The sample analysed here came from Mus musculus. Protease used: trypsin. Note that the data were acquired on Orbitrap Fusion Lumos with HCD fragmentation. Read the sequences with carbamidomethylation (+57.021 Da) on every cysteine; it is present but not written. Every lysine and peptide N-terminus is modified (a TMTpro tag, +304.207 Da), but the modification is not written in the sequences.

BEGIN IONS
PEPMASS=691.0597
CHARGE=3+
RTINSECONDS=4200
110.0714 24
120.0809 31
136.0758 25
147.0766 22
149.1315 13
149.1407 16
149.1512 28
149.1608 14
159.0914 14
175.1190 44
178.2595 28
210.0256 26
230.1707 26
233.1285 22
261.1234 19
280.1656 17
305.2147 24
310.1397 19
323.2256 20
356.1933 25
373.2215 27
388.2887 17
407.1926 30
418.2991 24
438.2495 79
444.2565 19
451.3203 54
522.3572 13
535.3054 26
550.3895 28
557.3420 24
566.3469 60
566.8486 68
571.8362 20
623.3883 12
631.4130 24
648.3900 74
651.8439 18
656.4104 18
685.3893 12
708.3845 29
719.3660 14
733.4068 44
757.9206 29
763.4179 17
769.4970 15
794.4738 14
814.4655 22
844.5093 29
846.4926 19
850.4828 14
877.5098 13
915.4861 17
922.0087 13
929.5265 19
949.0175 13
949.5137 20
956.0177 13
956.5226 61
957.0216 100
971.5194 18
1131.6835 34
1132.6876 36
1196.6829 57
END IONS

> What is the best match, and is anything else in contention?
{"LERGDGPICLVLAPTR": 0.99}

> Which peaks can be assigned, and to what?
175.12 (y1), 373.22 (y3), 444.26 (y4), 557.34 (y5), 656.41 (y6), 769.50 (y7), 929.53 (y8), 1196.68 (y11), 418.30 (b1), 438.25 (b5++), 651.84 (b9++), 708.38 (b10++), 757.92 (b11++), 814.47 (b12++), 356.19 (y3-NH3), 915.49 (b6-NH3), 685.39 (precursor-NH3+++), 305.21 (intact tag)

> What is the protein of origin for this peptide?
Probable ATP-dependent RNA helicase DDX5 (Ddx5, Q61656), residues 162 to 177 (not unique: other genes encoding it, 1).

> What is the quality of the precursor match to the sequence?
That is an error of -0.4 ppm, since the calculated m/z is 691.0600.

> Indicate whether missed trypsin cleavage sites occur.
The missed-cleavage count is 1, with no cut after R3.